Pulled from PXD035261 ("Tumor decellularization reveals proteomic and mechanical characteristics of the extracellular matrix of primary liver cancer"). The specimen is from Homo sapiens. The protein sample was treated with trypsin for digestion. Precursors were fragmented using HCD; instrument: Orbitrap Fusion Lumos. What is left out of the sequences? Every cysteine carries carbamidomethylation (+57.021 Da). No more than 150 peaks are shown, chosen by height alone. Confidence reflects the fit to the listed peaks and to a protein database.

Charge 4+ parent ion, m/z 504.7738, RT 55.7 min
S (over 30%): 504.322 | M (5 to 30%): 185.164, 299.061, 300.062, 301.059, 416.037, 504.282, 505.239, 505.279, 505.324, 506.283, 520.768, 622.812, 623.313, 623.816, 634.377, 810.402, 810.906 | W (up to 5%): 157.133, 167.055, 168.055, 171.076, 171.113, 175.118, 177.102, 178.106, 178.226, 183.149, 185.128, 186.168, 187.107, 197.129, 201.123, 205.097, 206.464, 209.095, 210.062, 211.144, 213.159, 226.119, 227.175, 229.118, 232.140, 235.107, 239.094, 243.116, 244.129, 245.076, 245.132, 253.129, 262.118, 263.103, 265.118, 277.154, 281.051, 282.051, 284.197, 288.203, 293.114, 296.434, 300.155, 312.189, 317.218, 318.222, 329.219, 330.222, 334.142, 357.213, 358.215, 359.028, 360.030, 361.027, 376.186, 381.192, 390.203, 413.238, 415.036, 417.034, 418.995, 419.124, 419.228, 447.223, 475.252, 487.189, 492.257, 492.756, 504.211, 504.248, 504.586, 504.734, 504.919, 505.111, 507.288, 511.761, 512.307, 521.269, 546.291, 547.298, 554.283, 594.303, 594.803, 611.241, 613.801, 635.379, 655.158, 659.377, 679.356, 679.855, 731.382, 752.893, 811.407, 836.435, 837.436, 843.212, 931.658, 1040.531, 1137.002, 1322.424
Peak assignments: 253.129 -> y2, 634.377 -> y5, 836.435 -> y7, 492.257 -> y8^2+, 1040.531 -> y9, 520.768 -> y9^2+, 594.303 -> y10^2+, 622.812 -> y11^2+, 679.356 -> y12^2+, 752.893 -> y13^2+, 810.402 -> y14^2+, 213.159 -> b2, 284.197 -> b3, 512.307 -> b5, 659.377 -> b6, 511.761 -> y9-H2O^2+, 613.801 -> y11-H2O^2+, 185.164 -> a2, 262.118 -> internal GFG, 300.155 -> internal ALD, 376.186 -> internal LDF, 413.238 -> internal IALD, 447.223 -> internal ALDF, 186.168 -> a2 M+1, 492.756 -> y8^2+ M+1, 521.269 -> y9^2+ M+1, 594.803 -> y10^2+ M+1, 623.313 -> y11^2+ M+1, 623.816 -> y11^2+ M+2, 635.379 -> y5 M+1, 679.855 -> y12^2+ M+1, 810.906 -> y14^2+ M+1, 811.407 -> y14^2+ M+2, 837.436 -> y7 M+1
Peptide: VIALDFLGFGFSDKPRPH (confident)
Mods: none
Bond coverage: 12 of 17
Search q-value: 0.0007
Organism: Homo sapiens
Measured neutral mass: 2015.066 Da
Peptide ends: one end was not made by the enzyme